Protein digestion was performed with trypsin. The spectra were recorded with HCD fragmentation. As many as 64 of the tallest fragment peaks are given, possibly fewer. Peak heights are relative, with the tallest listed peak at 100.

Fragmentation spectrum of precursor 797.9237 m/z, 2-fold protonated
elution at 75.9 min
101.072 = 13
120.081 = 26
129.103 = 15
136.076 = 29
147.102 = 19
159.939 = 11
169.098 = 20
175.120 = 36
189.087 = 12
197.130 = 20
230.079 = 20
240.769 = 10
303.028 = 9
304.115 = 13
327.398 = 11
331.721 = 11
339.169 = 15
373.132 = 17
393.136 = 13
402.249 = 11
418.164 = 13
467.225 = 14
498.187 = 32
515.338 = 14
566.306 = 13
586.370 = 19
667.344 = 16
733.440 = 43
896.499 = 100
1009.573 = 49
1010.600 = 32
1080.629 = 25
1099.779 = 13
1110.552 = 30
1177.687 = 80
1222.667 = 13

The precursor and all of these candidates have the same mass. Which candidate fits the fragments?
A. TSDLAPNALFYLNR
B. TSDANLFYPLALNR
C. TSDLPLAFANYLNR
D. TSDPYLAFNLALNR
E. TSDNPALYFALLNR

Selected: E, TSDNPALYFALLNR. Count of matched b and y ions: 5 for A, 5 for B, 4 for C, 5 for D and 12 for E.

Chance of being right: 90%
Matched peaks:
- imm(F), 120.081
- imm(Y), 136.076
- int. PA, 169.098
- y1, 175.120
- b2, 189.087
- int. DN, 230.079
- b3, 304.115
- y3, 402.249
- b4, 418.164
- b5-NH3, 498.187
- y4, 515.338
- y5, 586.370
- y6, 733.440
- y7, 896.499
- y8, 1009.573
- y9, 1080.629
- y10, 1177.687